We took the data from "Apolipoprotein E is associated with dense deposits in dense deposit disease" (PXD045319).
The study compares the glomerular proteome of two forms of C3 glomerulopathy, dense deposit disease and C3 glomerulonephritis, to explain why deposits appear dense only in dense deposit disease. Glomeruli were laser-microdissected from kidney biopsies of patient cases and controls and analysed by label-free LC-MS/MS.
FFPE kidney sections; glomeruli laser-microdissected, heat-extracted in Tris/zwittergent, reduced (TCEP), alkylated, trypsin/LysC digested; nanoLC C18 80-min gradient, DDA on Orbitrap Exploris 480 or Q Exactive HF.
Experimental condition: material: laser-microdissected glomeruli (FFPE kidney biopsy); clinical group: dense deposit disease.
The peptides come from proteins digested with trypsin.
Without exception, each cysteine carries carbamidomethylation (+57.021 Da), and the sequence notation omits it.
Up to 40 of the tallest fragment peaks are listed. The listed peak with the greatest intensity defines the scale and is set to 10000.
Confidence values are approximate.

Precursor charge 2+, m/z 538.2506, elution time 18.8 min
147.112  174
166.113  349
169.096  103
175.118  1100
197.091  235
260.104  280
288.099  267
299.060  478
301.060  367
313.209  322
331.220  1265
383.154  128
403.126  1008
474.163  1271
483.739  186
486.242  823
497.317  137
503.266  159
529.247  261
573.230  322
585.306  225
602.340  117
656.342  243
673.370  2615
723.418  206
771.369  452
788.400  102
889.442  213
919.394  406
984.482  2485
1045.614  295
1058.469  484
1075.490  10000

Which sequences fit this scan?
1) (+26.02)-CTDAVGDRR (high)

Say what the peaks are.
p (1075.490); y6 (673.370); b4 (474.163); y2 (331.220); y1 (175.118); b3 (403.126); y4-NH3 (486.242); y7-NH3 (771.369); y2-H2O (313.209); b5 (573.230); a2 (260.104); b2 (288.099); p-H2O(2+) (529.247); y6-NH3 (656.342); y5-NH3 (585.306); y8 (889.442); y4 (503.266); y5 (602.340); y7 (788.400)

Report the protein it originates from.
Complement component C9 (C9, P02748), residues 78 to 86.